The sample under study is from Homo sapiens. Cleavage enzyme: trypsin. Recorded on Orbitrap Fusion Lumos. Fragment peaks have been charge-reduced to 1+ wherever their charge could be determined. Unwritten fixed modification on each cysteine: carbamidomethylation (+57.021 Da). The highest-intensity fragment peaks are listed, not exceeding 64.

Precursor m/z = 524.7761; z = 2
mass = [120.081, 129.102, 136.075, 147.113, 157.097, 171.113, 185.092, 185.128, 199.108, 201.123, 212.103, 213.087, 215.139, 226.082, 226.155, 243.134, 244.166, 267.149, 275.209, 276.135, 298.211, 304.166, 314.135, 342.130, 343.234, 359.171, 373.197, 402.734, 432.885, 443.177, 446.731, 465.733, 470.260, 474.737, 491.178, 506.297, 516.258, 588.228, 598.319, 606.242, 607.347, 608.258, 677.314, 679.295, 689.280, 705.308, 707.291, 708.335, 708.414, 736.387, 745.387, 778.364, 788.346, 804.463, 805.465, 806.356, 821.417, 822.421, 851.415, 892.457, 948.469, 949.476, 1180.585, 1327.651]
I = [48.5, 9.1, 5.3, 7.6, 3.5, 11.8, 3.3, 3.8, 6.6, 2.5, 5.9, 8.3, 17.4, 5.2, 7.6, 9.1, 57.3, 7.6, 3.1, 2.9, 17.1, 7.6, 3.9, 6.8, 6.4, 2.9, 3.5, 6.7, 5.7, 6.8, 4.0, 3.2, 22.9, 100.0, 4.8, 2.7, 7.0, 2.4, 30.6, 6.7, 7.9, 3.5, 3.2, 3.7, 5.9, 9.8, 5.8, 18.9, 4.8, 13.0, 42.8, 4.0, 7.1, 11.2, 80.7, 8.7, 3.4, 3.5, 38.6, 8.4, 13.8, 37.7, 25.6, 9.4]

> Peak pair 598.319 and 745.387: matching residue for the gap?
The spacing of 147.068 matches phenylalanine (F), whose residue mass is 147.068.

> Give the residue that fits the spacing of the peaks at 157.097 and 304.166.
Here the gap is 147.069, a match for phenylalanine (F) with its residue mass of 147.068.

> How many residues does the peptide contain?
The peptide is 9 residues long.

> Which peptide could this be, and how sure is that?
VGFFQGDIR[Label:13C(6)15N(4)] (99%)

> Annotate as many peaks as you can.
- immonium F, 120.081
- a2, 129.102
- b2, 157.097
- y1, 185.128
- y2, 298.211
- b3, 304.166
- y6++, 373.197
- y7++, 446.731
- y4, 470.260
- parent-NH3++, 516.258
- y5, 598.319
- y6, 745.387
- y7, 892.457
- y8, 949.476

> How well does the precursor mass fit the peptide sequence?
The computed m/z is 524.7761; the error is therefore 0.0 ppm.

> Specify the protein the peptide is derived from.
Long-chain-fatty-acid--CoA ligase 5 (ACSL5, Q9ULC5), residues 326 to 334 (other genes whose proteins hold it: 1).

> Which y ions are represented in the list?
y1, y2, y4, y5, y6, y7 and y8.

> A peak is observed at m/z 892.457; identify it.
m/z 892.457 is labelled y7, which refers to the last 7 residues (FFQGDIR), charge 1+.